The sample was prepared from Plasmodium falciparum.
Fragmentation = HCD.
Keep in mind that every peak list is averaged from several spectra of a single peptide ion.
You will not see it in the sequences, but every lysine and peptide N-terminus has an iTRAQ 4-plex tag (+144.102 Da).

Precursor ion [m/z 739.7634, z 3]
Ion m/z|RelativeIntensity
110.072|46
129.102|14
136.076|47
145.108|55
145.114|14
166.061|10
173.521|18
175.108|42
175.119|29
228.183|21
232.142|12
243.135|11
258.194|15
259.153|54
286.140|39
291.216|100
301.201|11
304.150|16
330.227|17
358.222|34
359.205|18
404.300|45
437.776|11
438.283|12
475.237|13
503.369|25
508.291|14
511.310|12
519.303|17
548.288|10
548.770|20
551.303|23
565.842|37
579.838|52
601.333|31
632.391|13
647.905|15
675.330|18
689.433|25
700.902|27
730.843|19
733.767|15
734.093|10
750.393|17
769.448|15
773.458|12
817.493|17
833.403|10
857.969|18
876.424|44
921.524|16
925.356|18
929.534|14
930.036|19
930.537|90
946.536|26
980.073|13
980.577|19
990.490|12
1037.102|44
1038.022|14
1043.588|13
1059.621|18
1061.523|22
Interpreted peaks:
m/z 291.216: y1+ +K
m/z 404.300: y2+ +I
m/z 503.369: y3+ +V
m/z 689.433: y5+ +GE
m/z 817.493: y6+ +Q
m/z 946.536: y7+ +E
m/z 1059.621: y8+ +L
m/z 930.537: y13++
m/z 980.073: y14++ +V
m/z 259.153: b1+ +N
m/z 358.222: b2+ +V
m/z 437.776: b5++ +PFK
m/z 511.310: b6++ +F
m/z 579.838: b7++ +H
m/z 700.902: b9++ +LE
m/z 857.969: b12++ +QGE
m/z 921.524: y13-H2O++
m/z 330.227: a2+
m/z 733.767: p-H2O+++
m/z 734.093: p-NH3+++
m/z 243.135: internal LE
m/z 286.140: internal GEV
m/z 110.072: imm. H
m/z 145.108: cleaved tag
m/z 438.283: b5++ iso1
m/z 980.577: y14++ iso1
Hits:
  NVPFKFHLEQGEVIK | 0.99
PTMs: only the fixed ones; Bond coverage: 11 of 14; Organism: Plasmodium falciparum; Residues whose order the peaks leave open: P3-K5, G11-E12